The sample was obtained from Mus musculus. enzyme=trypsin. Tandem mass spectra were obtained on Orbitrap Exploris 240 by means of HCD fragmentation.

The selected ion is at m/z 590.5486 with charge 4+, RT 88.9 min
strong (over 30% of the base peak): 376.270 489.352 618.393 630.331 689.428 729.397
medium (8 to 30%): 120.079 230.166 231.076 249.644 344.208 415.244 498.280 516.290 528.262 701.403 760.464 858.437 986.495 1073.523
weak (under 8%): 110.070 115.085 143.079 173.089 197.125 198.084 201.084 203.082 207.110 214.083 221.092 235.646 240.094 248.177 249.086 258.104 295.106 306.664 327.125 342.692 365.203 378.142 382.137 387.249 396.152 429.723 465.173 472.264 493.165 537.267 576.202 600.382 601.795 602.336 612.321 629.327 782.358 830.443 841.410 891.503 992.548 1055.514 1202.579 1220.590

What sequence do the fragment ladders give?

Neutral mass 2358.165 Da (precursor m/z 590.5486, 4+).

y series, reading in from the C-terminus, initial value water plus a proton (19.018):
y1 376.270: +357.252 = K(+229.16)
y2 489.352: +113.082 = L/I
y3 618.393: +129.041 = E
y4 689.428: +71.035 = A
y5 760.464: +71.036 = A
y6 891.503: +131.039 = M
y7 992.548: +101.045 = T
The last y ion falls 1366.62 short of MH+, which corresponds to a gap, not read here

b series read N-terminus first; origin at a proton (1.007):
b1 344.208: +343.201 = N with the terminal +229.16
b2 415.244: +71.036 = A
b3 516.290: +101.046 = T
b4 630.331: +114.041 = N
b5 729.397: +99.066 = V
b6 858.437: +129.040 = E
b7 986.495: +128.058 = Q
b8 1073.523: +87.028 = S
b9 1220.590: +147.067 = F

From b 1220.590, y 992.548 and the neutral mass: 147.04 = M(+15.99)

Peptide match (+229.16)-NATNVEQSFM(+15.99)TMAAEIK(+229.16); calc. mass 2358.197 Da. The masses do not tell L from I, so that choice is not read from the ladders.

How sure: 98%
Fragment annotation:
- b4, 630.331
- y1, 376.270
- y2, 489.352
- b5, 729.397
- y4, 689.428
- y3, 618.393
- y5, 760.464
- b6, 858.437
- Imm-F, 120.079
- b3, 516.290
- b2, 415.244
- whole tag, 230.166
- b7, 986.495
- b3-H2O, 498.280
- a5, 701.403
- int(M(+15.99)T-H2O), 231.076
- b8, 1073.523
- b1, 344.208
- a4, 602.336
- b8-H2O, 1055.514
- y3-H2O, 600.382
- y6, 891.503
- y7, 992.548
- int(M(+15.99)T), 249.086
- b4-H2O, 612.321
- int(EQ-H2O), 240.094
- int(FM(+15.99)T-H2O), 378.142
- int(AE), 201.084
- b9, 1220.590
- int(AT), 173.089
- int(FM(+15.99)), 295.106
- b9-H2O, 1202.579
- int(AA), 143.079
- int(MA), 203.082
- a2, 387.249
- int(EQ), 258.104
- int(FM(+15.99)T), 396.152
- b6-NH3, 841.410
- int(AA-CO), 115.085
- a6, 830.443
- int(M(+15.99)T-CO), 221.092
- int(SFM(+15.99)), 382.137